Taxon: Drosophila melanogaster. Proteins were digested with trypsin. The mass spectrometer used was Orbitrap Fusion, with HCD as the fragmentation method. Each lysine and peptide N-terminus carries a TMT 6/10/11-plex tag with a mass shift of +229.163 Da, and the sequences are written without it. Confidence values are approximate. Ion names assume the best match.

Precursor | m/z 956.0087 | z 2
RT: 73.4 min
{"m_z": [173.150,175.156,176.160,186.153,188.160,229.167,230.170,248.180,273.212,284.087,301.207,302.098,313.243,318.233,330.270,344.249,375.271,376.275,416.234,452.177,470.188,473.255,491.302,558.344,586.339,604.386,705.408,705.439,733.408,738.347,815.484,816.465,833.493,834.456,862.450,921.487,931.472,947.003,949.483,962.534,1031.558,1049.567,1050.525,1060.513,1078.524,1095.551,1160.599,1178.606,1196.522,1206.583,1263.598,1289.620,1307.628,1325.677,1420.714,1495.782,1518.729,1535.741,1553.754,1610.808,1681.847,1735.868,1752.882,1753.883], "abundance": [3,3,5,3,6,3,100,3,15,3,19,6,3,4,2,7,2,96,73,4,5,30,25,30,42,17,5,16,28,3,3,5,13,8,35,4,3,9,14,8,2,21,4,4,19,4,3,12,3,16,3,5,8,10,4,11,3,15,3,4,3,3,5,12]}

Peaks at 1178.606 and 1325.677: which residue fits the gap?
Observed difference: 147.071. Matching residue: phenylalanine (F). Residue mass: 147.068.

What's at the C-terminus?
The residue is lysine (K).

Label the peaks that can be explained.
y1 +K 376.275
y2 +D 491.302
y3 +L 604.386
y4 +T 705.439
y5 +Q 833.493
y6 +E 962.534
y7 +S 1049.567
y8 +E 1178.606
y9 +F 1325.677
y11 +GL 1495.782
y12 +D 1610.808
b1 +A 301.207
b2 +D 416.234
b3 +G 473.255
b4 +L 586.339
b5 +F 733.408
b6 +E 862.450
b7 +S 949.483
b8 +E 1078.524
b9 +Q 1206.583
b10 +T 1307.628
b11 +L 1420.714
b12 +D 1535.741
y5-H2O 815.484
y5-NH3 816.465
y7-H2O 1031.558
y8-H2O 1160.599
b7-H2O 931.472
b8-H2O 1060.513
b10-H2O 1289.620
a1 273.212
a4 558.344
a5 705.408
a6 834.456
a7 921.487
a8 1050.525
parent-H2O++ 947.003
tag ion 230.170

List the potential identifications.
{"ADGLFESEQTLDK": 0.99}

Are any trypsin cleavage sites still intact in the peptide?
The peptide contains none.

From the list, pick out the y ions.
y1, y2, y3, y4, y5, y6, y7, y8, y9, y11 and y12.

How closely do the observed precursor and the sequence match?
The m/z should be 956.0092 in theory, so the error is -0.5 ppm.